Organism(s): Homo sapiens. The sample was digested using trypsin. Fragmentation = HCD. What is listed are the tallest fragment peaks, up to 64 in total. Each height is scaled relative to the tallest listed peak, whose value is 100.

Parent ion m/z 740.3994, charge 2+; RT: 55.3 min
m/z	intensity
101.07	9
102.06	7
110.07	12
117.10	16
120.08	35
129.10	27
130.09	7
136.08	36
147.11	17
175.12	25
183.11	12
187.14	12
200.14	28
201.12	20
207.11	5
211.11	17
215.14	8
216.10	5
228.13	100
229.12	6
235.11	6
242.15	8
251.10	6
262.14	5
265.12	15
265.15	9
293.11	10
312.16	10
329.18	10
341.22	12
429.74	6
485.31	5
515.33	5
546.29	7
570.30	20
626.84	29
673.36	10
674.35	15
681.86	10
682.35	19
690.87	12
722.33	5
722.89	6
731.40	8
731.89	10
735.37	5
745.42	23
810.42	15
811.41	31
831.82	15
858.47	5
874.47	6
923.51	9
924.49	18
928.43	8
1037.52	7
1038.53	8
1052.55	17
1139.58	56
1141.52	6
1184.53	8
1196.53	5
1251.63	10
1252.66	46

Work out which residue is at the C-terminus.
Arginine, symbol R.

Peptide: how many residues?
12 amino acid residues.

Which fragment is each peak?
y1 +R at 175.12 | y4 +EIQ(+0.98) at 546.29 | y5 +Q at 674.35 | y6 +H at 811.41 | y7 +L at 924.49 | y8 +Q at 1052.55 | y9 +S at 1139.58 | y9++ at 570.30 | y10 +I at 1252.66 | y10++ at 626.84 | y11++ +Q at 690.87 | b2 +VQ at 228.13 | b3 +I at 341.22 | y11-H2O++ at 681.86 | y11-NH3++ at 682.35 | b2-NH3 at 211.11 | a2 at 200.14 | precursor-H2O++ at 731.40 | precursor-NH3++ at 731.89 | internal IS-H2O at 183.11 | internal IS at 201.12 | internal SQ at 216.10 | internal QI at 242.15 | internal QIS at 329.18 | imm Q at 101.07 | imm E at 102.06 | imm H at 110.07

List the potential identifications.
VQISQLHQEIQ(+0.98)R
Confidence: 0.90
Could also be: VQISQLHQ(+0.98)EIQR (prob. 0.05)